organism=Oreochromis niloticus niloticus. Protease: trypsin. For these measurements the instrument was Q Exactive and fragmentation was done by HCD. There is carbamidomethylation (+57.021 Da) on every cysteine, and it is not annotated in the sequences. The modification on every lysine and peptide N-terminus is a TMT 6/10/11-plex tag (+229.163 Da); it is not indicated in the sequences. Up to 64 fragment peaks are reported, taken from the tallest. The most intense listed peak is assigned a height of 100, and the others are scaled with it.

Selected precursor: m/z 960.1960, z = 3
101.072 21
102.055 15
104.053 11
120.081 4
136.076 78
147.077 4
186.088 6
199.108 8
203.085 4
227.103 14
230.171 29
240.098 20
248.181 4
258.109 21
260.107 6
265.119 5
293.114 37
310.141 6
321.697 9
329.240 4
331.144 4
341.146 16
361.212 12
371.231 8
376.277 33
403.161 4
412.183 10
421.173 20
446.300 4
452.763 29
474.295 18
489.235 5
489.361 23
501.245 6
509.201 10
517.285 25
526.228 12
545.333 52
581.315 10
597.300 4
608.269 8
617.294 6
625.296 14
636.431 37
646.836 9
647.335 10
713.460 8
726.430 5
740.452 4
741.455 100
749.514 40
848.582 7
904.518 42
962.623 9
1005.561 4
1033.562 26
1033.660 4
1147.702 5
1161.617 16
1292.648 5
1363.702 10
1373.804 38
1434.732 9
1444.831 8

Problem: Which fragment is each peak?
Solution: 376.277 = y1; 489.361 = y2; 636.431 = y3; 749.514 = y4; 848.582 = y5; 962.623 = y6; 1033.660 = y7; 1147.702 = y8; 1373.804 = y10; 1444.831 = y11; 361.212 = b1; 474.295 = b2; 545.333 = b3; 741.455 = b5; 904.518 = b6; 1033.562 = b7; 1161.617 = b8; 1363.702 = b10; 1434.732 = b11; 446.300 = a2; 713.460 = a5; 1005.561 = a7; 186.088 = NA internal; 199.108 = PE-CO internal; 203.085 = MA internal; 227.103 = PE internal; 240.098 = EQ-H2O internal; 258.109 = EQ internal; 260.107 = QM internal; 265.119 = YE-CO internal; 293.114 = YE internal; 331.144 = QMA internal; 341.146 = PEN internal; 403.161 = YEQ-H2O internal; 412.183 = APEN internal; 421.173 = YEQ internal; 489.235 = PVYE internal; 526.228 = PENAN internal; 617.294 = PVYEQ internal; 625.296 = PENANV internal; 101.072 = imm(Q); 102.055 = imm(E); 104.053 = imm(M); 120.081 = imm(F); 136.076 = imm(Y); 230.171 = cleaved tag

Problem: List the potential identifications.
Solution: {"MIAPVYEQMAAAPENANVIFLK": 0.99}

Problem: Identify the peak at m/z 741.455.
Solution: The peak at m/z 741.455 belongs to b5, i.e. the first 5 residues (MIAPV), charge 1+.